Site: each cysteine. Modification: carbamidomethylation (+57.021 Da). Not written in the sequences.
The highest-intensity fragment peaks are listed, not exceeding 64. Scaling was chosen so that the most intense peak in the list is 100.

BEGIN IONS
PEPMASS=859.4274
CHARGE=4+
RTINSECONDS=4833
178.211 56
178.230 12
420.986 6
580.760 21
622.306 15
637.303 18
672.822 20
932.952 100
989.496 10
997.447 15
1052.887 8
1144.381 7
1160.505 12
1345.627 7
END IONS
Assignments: y16(2+) at 932.952 | y16(3+) at 622.306 | b10 at 997.447 | b11 at 1160.505 | y17(2+) at 989.496
Candidate sequences:
  SPEEGAETPVYLALLPPDAEGPHGQFVSEK(+114.04)R: low, 60%
Measured neutral mass: 3433.680 Da

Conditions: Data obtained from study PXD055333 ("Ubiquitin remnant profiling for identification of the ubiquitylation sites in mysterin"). Source organism: Homo sapiens. Recorded for this sample: strain: HEK293T; material: cells; genotype: mysterin RING finger and ATPase mutant (H4014N/K2426A/K2775A) overexpression; extract: K-ε-GG ubiquitin remnant peptide enrichment. The enzyme used for digestion was trypsin. Note that the data were acquired on Orbitrap Fusion Lumos with HCD fragmentation.